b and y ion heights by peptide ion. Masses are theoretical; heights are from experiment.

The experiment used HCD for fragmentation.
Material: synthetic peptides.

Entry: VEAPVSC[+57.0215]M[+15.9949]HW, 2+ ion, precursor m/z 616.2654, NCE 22
```text
mz 205.097 intensity 0.01 [y(1)]
mz 229.118 intensity 0.57 [b(2)]
mz 300.155 intensity 0.40 [b(3)]
mz 342.156 intensity 0.01 [y(2)]
mz 397.208 intensity 0.02 [b(4)]
mz 466.691 intensity 0.87 [y(7)²⁺]
mz 489.191 intensity 0.01 [y(3)]
mz 496.277 intensity 0.06 [b(5)]
mz 502.210 intensity 1.00 [y(8)²⁺]
mz 566.731 intensity 0.05 [y(9)²⁺]
mz 583.309 intensity 0.01 [b(6)]
mz 649.222 intensity 0.05 [y(4)]
mz 736.254 intensity 0.21 [y(5)]
mz 835.323 intensity 0.06 [y(6)]
mz 932.375 intensity 0.76 [y(7)]
mz 1003.412 intensity 0.39 [y(8)]
mz 1132.455 intensity 0.03 [y(9)]
```

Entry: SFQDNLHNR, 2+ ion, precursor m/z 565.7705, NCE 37
```text
mz 175.119 intensity 0.77 [y(1)]
mz 235.108 intensity 0.25 [b(2)]
mz 270.156 intensity 0.04 [y(4)²⁺]
mz 289.162 intensity 0.58 [y(2)]
mz 384.691 intensity 0.04 [y(6)²⁺]
mz 426.221 intensity 0.85 [y(3)]
mz 478.193 intensity 0.07 [b(4)]
mz 539.305 intensity 0.40 [y(4)]
mz 653.348 intensity 0.87 [y(5)]
mz 705.320 intensity 0.11 [b(6)]
mz 768.375 intensity 1.00 [y(6)]
mz 896.433 intensity 0.67 [y(7)]
```

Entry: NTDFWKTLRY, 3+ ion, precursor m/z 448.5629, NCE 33
```text
mz 182.081 intensity 0.03 [y(1)]
mz 216.098 intensity 0.04 [b(2)]
mz 276.661 intensity 0.03 [y(4)²⁺]
mz 338.182 intensity 0.11 [y(2)]
mz 340.708 intensity 0.08 [y(5)²⁺]
mz 433.748 intensity 0.17 [y(6)²⁺]
mz 451.266 intensity 0.32 [y(3)]
mz 507.282 intensity 0.22 [y(7)²⁺]
mz 552.314 intensity 1.00 [y(4)]
mz 564.795 intensity 0.14 [y(8)²⁺]
mz 615.319 intensity 0.07 [y(9)²⁺]
mz 680.409 intensity 0.58 [y(5)]
mz 866.488 intensity 0.20 [y(6)]
mz 1013.557 intensity 0.02 [y(7)]
```

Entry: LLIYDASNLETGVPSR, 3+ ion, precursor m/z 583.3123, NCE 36
```text
mz 175.119 intensity 0.12 [y(1)]
mz 227.175 intensity 0.59 [b(2)]
mz 262.151 intensity 0.03 [y(2)]
mz 340.259 intensity 0.12 [b(3)]
mz 359.204 intensity 1.00 [y(3)]
mz 458.272 intensity 0.12 [y(4)]
mz 515.294 intensity 0.42 [y(5)]
mz 616.341 intensity 0.67 [y(6)]
mz 618.350 intensity 0.06 [b(5)]
mz 745.384 intensity 0.32 [y(7)]
mz 858.468 intensity 0.04 [y(8)]
mz 890.462 intensity 0.05 [b(8)]
mz 972.511 intensity 0.03 [y(9)]
mz 1003.546 intensity 0.04 [b(9)]
mz 1059.543 intensity 0.03 [y(10)]
mz 1130.580 intensity 0.03 [y(11)]
mz 1245.607 intensity 0.05 [y(12)]
```

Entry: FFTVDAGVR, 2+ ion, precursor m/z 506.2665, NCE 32
```text
mz 175.119 intensity 0.07 [y(1)]
mz 295.144 intensity 0.17 [b(2)]
mz 331.209 intensity 0.04 [y(3)]
mz 396.192 intensity 0.05 [b(3)]
mz 402.246 intensity 0.37 [y(4)]
mz 517.273 intensity 0.37 [y(5)]
mz 616.341 intensity 0.24 [y(6)]
mz 717.389 intensity 1.00 [y(7)]
mz 864.457 intensity 0.14 [y(8)]
```